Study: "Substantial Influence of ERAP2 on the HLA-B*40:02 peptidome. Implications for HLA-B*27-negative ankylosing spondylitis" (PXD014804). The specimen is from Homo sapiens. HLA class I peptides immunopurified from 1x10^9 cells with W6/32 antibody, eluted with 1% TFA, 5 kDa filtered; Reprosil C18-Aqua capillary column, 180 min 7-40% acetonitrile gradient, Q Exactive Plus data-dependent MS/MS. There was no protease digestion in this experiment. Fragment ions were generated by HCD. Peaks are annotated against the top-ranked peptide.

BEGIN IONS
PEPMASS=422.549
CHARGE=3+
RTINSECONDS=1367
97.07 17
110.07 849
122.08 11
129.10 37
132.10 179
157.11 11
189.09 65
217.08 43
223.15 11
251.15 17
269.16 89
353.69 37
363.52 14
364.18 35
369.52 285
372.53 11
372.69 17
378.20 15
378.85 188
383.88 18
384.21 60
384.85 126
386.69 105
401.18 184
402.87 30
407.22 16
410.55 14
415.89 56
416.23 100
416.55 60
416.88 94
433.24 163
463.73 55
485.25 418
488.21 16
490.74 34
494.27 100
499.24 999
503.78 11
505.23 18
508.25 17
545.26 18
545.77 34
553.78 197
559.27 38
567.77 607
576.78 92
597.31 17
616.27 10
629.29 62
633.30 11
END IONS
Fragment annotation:
132.10 y1 +L
269.16 y2 +H
494.27 y5 +PGA
433.24 y8 2+ +SQR
401.18 b3 +RED
488.21 b4 +S
616.27 b5 +Q
386.69 b6 2+ +R
463.73 b8 2+ +PG
499.24 b9 2+ +A
567.77 b10 2+ +H
251.15 y2-H2O
490.74 b9-NH3 2+
416.55 p-H2O 3+
416.88 p-NH3 3+
110.07 immonium H
Proposed sequence: REDSQRPGAHL - confident
Formula: C51H84N20O18; Matched intensity: 62%; Observed mass: 1264.625 Da; Order taken from the database: R1-D3, P7-G8